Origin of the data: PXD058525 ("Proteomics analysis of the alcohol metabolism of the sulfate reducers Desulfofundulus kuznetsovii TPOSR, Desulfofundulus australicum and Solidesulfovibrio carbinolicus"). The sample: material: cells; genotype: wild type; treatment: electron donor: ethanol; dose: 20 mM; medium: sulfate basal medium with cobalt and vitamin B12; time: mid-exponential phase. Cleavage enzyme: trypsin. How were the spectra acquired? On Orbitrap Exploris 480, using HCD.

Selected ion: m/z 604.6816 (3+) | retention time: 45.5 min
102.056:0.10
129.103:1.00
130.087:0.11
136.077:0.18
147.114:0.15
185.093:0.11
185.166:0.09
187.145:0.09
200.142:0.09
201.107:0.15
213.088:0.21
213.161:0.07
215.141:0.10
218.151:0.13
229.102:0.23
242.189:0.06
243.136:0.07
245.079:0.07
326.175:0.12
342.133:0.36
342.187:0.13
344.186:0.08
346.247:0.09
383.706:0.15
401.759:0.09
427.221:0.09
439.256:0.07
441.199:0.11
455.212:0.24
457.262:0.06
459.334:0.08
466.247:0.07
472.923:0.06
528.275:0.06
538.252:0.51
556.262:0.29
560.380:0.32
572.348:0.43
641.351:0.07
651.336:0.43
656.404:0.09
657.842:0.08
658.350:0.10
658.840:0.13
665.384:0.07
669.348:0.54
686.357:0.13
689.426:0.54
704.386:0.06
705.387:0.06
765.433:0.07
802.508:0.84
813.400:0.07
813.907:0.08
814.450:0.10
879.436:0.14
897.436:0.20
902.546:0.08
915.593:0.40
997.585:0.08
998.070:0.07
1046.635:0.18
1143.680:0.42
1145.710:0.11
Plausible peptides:
#1 DPDITVQQLLTEKIAK	98%
Monoisotopic mass: 1811.0040 Da; Precursor error: +10.4 ppm; Explained intensity: 40%; Bonds covered: 8 of 15; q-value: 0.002; Neutral mass: 1811.023 Da
Marked peaks:
Imm-E 102.056
y1-H2O 129.103
y1-NH3 130.087
y1 147.114
a2 185.093
y2-H2O 200.142
b2 213.088
y2 218.151
internal PDI 326.175
internal LTE 344.186
y7 2+ 401.759
internal PDIT 427.221
b4 441.199
y4 459.334
y6 689.426
y7 802.508
b8-H2O 879.436
b8 897.436
y8 915.593